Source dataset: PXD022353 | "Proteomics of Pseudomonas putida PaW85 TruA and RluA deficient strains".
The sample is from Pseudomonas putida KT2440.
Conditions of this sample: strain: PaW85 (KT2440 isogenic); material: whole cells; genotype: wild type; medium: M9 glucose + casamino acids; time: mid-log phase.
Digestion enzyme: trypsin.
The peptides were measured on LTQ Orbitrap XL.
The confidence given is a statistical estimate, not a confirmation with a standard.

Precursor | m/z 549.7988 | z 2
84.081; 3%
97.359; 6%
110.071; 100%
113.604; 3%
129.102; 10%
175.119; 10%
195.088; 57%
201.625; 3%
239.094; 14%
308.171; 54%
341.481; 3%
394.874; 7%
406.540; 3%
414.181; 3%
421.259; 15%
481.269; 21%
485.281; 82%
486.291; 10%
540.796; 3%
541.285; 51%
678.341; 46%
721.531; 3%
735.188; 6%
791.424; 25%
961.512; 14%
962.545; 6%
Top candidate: HGILHHSAAR (confidence 99%)
Theoretical neutral mass: 1097.5843 Da; Precursor mass error: -1.1 ppm; Backbone bonds with an ion: 6 of 9; Protein match: Histone deacetylase family protein (PP_4764, Q88DQ9); Order not fixed by the main ion series: H6-A9
Interpreted peaks:
mz,ion
175.119,y1
541.285,y5
678.341,y6
791.424,y7
481.269,y9^2
195.088,b2
308.171,b3
421.259,b4
540.796,p-H2O^2
110.071,Imm-H